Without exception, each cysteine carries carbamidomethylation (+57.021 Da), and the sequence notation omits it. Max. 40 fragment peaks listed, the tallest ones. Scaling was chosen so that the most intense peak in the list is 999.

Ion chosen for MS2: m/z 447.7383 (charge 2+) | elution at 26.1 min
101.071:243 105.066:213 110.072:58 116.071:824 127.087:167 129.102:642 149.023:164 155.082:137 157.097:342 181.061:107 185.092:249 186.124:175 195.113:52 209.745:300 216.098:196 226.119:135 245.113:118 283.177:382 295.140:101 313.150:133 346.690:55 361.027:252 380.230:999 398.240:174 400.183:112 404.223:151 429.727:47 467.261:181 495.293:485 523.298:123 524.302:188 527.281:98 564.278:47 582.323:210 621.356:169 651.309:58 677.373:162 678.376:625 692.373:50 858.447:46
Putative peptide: SPQSPPGKP
ID confidence: very high, 99%
Other contenders: none in contention
Mods: none
Cleavages seen: 7 of 8
Protein match: Basic salivary proline-rich protein 1 (PRB1, P04280)
Species: Homo sapiens
Precursor neutral mass: 893.462 Da
Matched peaks:
101.071 243 Imm-Q
105.066 213 ?
110.072 58 ?
116.071 824 y1
127.087 167 ?
129.102 642 ?
149.023 164 ?
155.082 137 ?
157.097 342 a2
181.061 107 ?
185.092 249 b2
186.124 175 ?
195.113 52 ?
209.745 300 ?
216.098 196 ?
226.119 135 ?
245.113 118 ?
283.177 382 y3-H2O
295.140 101 b3-H2O
313.150 133 b3
346.690 55 y7-H2O(2+)
361.027 252 ?
380.230 999 y4-H2O
398.240 174 y4
400.183 112 b4
404.223 151 y8(2+)
429.727 47 ?
467.261 181 ?
495.293 485 y5
523.298 123 ?
524.302 188 ?
527.281 98 ?
564.278 47 int. PQSPPG
582.323 210 y6
621.356 169 ?
651.309 58 b7
677.373 162 ?
678.376 625 ?
692.373 50 y7-H2O
858.447 46 ?

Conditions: Sampled organism(s): Homo sapiens. Experimental condition: material: stimulated saliva; extract: LysC and trypsin digest; method: nano-LC C18 reversed phase, Q Exactive HF, top12 DDA HCD. Fragment ions were generated by HCD.